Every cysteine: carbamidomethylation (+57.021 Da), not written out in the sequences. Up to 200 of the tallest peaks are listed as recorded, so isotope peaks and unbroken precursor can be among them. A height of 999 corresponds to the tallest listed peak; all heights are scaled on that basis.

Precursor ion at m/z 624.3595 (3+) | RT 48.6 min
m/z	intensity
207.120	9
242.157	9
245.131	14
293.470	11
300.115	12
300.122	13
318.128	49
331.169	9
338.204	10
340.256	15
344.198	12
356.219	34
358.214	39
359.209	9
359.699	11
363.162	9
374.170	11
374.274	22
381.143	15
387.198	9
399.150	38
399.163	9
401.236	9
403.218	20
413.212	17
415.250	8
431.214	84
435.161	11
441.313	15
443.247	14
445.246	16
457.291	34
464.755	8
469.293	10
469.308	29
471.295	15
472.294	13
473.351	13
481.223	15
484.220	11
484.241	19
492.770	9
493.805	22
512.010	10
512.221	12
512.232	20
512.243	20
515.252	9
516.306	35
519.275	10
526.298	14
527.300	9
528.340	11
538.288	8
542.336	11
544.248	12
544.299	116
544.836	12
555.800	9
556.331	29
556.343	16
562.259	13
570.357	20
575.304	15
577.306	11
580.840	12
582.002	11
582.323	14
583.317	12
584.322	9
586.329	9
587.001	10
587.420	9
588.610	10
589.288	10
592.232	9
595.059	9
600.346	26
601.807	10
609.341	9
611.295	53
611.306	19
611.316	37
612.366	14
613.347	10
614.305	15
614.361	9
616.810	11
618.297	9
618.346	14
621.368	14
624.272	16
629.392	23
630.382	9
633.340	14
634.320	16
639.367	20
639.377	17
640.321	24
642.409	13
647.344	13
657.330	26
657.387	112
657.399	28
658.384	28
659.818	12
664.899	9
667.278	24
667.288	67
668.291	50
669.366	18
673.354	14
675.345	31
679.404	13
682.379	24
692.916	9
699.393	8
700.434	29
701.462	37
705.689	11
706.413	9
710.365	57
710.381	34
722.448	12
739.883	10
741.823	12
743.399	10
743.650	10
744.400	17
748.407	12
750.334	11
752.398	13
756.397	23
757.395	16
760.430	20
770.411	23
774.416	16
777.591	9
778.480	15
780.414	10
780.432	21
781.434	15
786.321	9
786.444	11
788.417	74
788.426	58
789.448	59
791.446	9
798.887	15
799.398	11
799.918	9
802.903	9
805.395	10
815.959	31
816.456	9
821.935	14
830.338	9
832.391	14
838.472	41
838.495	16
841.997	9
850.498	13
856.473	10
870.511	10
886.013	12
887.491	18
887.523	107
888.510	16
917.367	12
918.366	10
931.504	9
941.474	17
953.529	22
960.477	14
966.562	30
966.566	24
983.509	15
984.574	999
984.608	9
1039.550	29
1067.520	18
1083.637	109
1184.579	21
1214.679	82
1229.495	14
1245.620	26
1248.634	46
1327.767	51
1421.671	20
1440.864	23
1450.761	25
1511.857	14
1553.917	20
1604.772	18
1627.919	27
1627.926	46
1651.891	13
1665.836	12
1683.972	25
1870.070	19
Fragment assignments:
374.274  y3
473.351  y4
701.462  y6
887.523  y8
984.574  y9
1083.637  y10
1214.679  y11
1327.767  y12
1440.864  y13
1553.917  y14
841.997  y15^2
318.128  b3
431.214  b4
544.299  b5
657.387  b6
788.426  b7
887.491  b8
870.511  y8-NH3
966.562  y9-H2O
300.122  b3-H2O
639.367  b6-H2O
770.411  b7-H2O
403.218  a4
516.306  a5
629.392  a6
760.430  a7
618.346  precursor-H2O^3
245.131  int LM
356.219  int EII
358.214  int ILM
399.150  int PGED
512.232  int PGEDI
611.306  int PGEDIV
Call: TSEIILMVPGEDIVVKK
P(correct): 99%
Error: +4.3 ppm
Bond coverage: 11 of 16
Protein match: Ribosome-associated translation inhibitor RaiA (D1631_17150, A0A3M7L9B3)
Protein positions: 53-69
Protein's organism: Chryseobacterium nematophagum
Precursor neutral mass: 1870.057 Da

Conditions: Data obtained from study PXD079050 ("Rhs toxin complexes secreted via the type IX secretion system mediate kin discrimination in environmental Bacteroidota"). Sample species: Chryseobacterium nematophagum. The protein sample was treated with trypsin for digestion. Mass spectrometer used: timsTOF HT.